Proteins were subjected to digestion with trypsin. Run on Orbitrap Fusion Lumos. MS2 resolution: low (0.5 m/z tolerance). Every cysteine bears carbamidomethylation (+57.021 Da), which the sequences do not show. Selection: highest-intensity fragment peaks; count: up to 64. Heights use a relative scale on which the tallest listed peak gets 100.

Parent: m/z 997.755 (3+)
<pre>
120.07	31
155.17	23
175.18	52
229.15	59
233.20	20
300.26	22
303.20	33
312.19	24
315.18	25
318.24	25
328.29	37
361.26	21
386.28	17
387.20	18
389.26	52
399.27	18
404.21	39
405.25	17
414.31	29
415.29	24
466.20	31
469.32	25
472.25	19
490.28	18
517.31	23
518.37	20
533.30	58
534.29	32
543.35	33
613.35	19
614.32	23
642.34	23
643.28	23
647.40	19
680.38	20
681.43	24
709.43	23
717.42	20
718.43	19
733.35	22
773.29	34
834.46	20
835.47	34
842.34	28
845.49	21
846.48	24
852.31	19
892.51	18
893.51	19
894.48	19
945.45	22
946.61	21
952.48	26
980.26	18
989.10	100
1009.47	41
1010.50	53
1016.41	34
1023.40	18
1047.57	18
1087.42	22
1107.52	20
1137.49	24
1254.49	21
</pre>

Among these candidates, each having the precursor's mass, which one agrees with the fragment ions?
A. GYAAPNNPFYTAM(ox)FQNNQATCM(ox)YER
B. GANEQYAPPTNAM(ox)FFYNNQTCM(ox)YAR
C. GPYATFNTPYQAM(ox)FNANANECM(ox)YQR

C, which is GPYATFNTPYQAM(ox)FNANANECM(ox)YQR.

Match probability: 0.99
Annotation: 175.18: y1, 303.20: y2, 466.20: y3, 613.35: y4, 773.29: y5, 387.20: y5^2, 1016.41: y7, 1087.42: y8, 155.17: b2, 318.24: b3, 389.26: b4, 490.28: b5, 472.25: b5-H2O, 733.35: b7-H2O, 834.46: b8-H2O, 647.40: b12-H2O^2, 361.26: a4, 1254.49: y10-H2O or b22-H2O^2, 120.07: F immonium